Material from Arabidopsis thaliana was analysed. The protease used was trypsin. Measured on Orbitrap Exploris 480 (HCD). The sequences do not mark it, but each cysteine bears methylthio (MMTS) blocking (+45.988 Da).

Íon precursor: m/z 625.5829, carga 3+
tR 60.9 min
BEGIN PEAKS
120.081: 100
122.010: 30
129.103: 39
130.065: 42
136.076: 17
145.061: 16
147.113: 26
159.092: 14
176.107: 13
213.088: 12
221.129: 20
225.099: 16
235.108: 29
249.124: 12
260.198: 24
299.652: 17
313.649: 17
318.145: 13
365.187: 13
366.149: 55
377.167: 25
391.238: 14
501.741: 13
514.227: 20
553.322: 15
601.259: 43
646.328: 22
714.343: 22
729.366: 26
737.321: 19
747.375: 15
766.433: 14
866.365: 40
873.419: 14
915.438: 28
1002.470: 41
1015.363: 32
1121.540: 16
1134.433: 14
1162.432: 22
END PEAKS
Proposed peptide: SGGGGSGTCYSCGGVGHIAR
P(correct): 90%
Modifications: only the fixed ones
Precursor error: -3.2 ppm
Share of listed intensity explained: 15%
Backbone bonds with an ion: 5 of 19
Observed mass: 1873.727 Da
Peak identities:
553.32 → y5
766.43 → y8
915.44 → y9
1002.47 → y10
501.74 → y10 2+
145.06 → b2
136.08 → immonium Y